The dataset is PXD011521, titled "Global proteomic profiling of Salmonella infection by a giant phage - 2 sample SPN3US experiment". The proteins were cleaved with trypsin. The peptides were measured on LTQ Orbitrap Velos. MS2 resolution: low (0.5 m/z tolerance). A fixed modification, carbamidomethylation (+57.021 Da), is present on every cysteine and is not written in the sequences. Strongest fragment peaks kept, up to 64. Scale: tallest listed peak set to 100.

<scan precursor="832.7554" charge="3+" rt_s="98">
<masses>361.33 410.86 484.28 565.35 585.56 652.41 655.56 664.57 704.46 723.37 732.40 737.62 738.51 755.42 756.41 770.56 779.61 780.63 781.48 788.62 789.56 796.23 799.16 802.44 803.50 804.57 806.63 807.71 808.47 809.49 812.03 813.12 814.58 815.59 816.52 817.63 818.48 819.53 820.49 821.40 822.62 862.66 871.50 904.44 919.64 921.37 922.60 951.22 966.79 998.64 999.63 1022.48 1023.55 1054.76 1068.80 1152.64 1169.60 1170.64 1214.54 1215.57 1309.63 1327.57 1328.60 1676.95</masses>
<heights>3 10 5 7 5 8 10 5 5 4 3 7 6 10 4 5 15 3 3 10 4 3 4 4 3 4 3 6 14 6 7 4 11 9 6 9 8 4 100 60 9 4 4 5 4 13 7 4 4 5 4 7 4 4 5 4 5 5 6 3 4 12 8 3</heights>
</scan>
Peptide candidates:
1. AEGILGTIAGDDTIFTTPASGFSVR (near certain)
Elemental formula: C110H174N28O38
Mass error: -4.0 ppm
Intensity explained: 66%
Bonds covered: 11 of 24
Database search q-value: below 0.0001
Order taken from the database: A1-L5, G6-I8, A9-T13, G21-F22, S23-R25
Annotated peaks: y3 (361.33) | y8^2 (410.86) | b5 (484.28) | y5 (565.35) | y6 (652.41) | b14-H2O^2 (655.56) | b14^2 (664.57) | y7 (723.37) | b8 (755.42) | b8 M+1 (756.41) | b16-H2O^2 (779.61) | b16^2 (788.62) | y8-H2O (802.44) | b9-H2O (808.47) | b9-H2O M+1 (809.49) | y8 (820.49) | y8 M+1 (821.40) | y17^2 (871.50) | y9-NH3 (904.44) | y9 (921.37) | y10 (1022.48) | y10 M+1 (1023.55) | y11 (1169.60) | y11 M+1 (1170.64) | b13 (1214.54) | b13 M+1 (1215.57) | b14-H2O (1309.63) | b14 (1327.57) | b14 M+1 (1328.60) | b17 (1676.95)